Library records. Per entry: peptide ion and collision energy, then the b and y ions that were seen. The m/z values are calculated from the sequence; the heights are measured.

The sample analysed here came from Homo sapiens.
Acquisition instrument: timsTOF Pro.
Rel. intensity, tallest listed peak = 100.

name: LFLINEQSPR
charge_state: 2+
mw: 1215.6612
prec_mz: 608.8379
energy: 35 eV
mass: [616.30,730.35,843.43,956.52,1103.58]
h: [100,90,11,62,42]
ion: ["y5","y6","y7","y8","y9"]

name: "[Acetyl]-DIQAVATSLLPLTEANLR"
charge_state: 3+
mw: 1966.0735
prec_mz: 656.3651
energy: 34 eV
mass: [470.22,570.34,602.33,749.44,784.95]
h: [88,84,100,84,91]
ion: ["b4","y10++","y5","y14++","y15++"]

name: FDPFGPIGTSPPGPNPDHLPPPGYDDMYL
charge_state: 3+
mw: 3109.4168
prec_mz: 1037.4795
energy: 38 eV
mass: [263.10,295.17,360.16,507.22,541.23,564.25,656.26,774.38,815.37,819.32,920.91,932.45,972.47,973.40,1019.48,1020.99,1046.48,1069.52,1070.45,1089.99,1140.52,1146.56,1167.50,1270.61,1274.10,1343.12,1408.64,1481.71,1482.18,1629.73]
h: [75,100,42,41,79,80,60,34,93,40,63,23,51,30,33,73,42,42,60,27,44,90,6,36,39,82,48,48,44,31]
ion: ["b2","y2","b3","b4","y4","b5","y5","b7","y14++","y6","y16++","b9","b19++","y8","b10","b20++","y19++","b21++","y9","y20++","y21++","b23++","y10","b13","y24++","b26++","b27++","b15","y28++","y14"]

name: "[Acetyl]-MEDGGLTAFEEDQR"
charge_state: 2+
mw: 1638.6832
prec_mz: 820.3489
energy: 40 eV
mass: [303.18,418.20,475.15,532.17,547.25,645.25,676.29,746.30,823.36,894.40,995.44,1108.53,1165.55,1222.57,1337.60]
h: [48,100,55,86,85,41,77,66,48,33,46,69,51,27,42]
ion: ["y2","y3","b4","b5","y4","b6","y5","b7","y6","y7","y8","y9","y10","y11","y12"]

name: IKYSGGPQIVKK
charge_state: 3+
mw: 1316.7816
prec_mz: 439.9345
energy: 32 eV
mass: [374.28,487.36,492.28,606.32,703.38,769.49,826.51,831.44,913.55]
h: [100,70,38,99,32,71,38,57,64]
ion: ["y3","y4","b4","b6","b7","y7","y8","b8","y9"]

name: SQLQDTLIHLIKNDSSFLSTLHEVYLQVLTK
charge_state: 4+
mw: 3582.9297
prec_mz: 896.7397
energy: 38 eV
mass: [216.10,248.16,329.18,361.24,457.24,460.31,572.27,588.37,615.35,671.89,673.32,701.46,810.44,822.47,864.52,896.01,897.47,899.48,963.59,971.01,983.04,1036.54,1092.63,1097.57,1149.63,1161.62,1218.16,1229.69,1262.71,1274.70]
h: [28,40,100,33,70,20,42,55,64,66,21,32,45,45,69,30,42,35,29,41,32,32,45,27,24,51,38,31,27,33]
ion: ["b2","y2","b3","y3","b4","y4","b5","y5","y10++","y11++","b6","y6","b14++","y14++","y7","y15++","b16++","b8","y8","b17++","y17++","b9","y9","y19++","b10","y20++","y21++","y10","b11","y22++"]

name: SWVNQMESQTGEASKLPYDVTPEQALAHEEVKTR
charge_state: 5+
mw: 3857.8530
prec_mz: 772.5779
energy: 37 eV
mass: [276.17,404.26,485.26,503.33,541.80,615.29,641.35,746.33,754.40,761.42,804.92,832.37,898.47,1042.03,1082.60,1162.62]
h: [69,100,38,47,97,58,83,19,99,60,50,43,31,55,71,48]
ion: ["y2","y3","y8++","y4","y9++","b5","y11++","b6","y13++","y6","y14++","b15++","y7","y18++","y9","y20++"]

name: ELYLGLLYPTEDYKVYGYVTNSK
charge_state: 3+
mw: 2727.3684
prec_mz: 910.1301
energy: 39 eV
mass: [243.13,406.20,548.30,576.30,661.34,689.39,711.37,768.39,802.47,882.43,931.45,963.96,1020.50,1077.04,1105.55,1162.10,1243.63,1321.68]
h: [100,65,46,25,83,42,46,14,37,80,43,84,72,46,75,71,28,35]
ion: ["b2","b3","y5","b5","y11++","b6","y6","y7","b7","y15++","y8","y16++","y17++","y18++","y19++","y20++","y21++","y11"]

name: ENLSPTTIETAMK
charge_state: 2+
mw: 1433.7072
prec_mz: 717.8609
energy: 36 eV
mass: [244.09,349.19,357.18,444.21,450.24,579.28,692.36,894.46,991.51,1078.54,1191.63]
h: [70,97,69,51,80,100,90,9,68,85,44]
ion: ["b2","y3","b3","b4","y4","y5","y6","y8","y9","y10","y11"]

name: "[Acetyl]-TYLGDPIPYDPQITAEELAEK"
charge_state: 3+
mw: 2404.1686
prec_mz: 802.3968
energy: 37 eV
mass: [502.27,614.82,802.40,890.45,907.46,1003.53,1062.51]
h: [12,51,100,65,46,51,58]
ion: ["y9++","y11++","b7","y8","y16++","y9","b9"]

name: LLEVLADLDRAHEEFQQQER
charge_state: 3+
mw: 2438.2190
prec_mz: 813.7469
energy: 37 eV
mass: [227.18,356.22,455.29,651.30,673.88,688.34,835.41,900.92,936.44,964.45,982.55,992.98,1042.51,1093.49,1107.03]
h: [72,31,33,29,69,49,29,41,100,30,35,60,43,28,33]
ion: ["b2","b3","b4","y10++","b12++","y5","y6","y14++","y15++","y7","b9","y16++","y17++","y8","y18++"]

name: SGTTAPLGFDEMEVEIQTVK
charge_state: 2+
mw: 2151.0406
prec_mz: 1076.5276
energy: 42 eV
mass: [418.19,515.25,588.37,628.33,685.35,1076.49,1076.57,1205.61,1207.53,1320.64]
h: [100,65,51,43,72,45,80,8,45,43]
ion: ["b5","b6","y5","b7","b8","b11","y9","y10","b12","y11"]

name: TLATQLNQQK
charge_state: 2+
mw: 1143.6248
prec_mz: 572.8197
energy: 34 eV
mass: [275.17,387.22,403.23,517.27,630.36,758.42,859.46,930.50]
h: [46,42,30,35,100,18,54,68]
ion: ["y2","b4","y3","y4","y5","y6","y7","y8"]

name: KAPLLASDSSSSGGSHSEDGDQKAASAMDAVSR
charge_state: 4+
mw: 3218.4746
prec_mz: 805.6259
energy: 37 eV
mass: [594.40,617.81,678.32,836.39,869.39,907.43,978.47,1081.97,1192.55]
h: [46,80,76,18,100,58,22,78,61]
ion: ["b6","y12++","y6","y8","y17++","y9","y10","y22++","b25++"]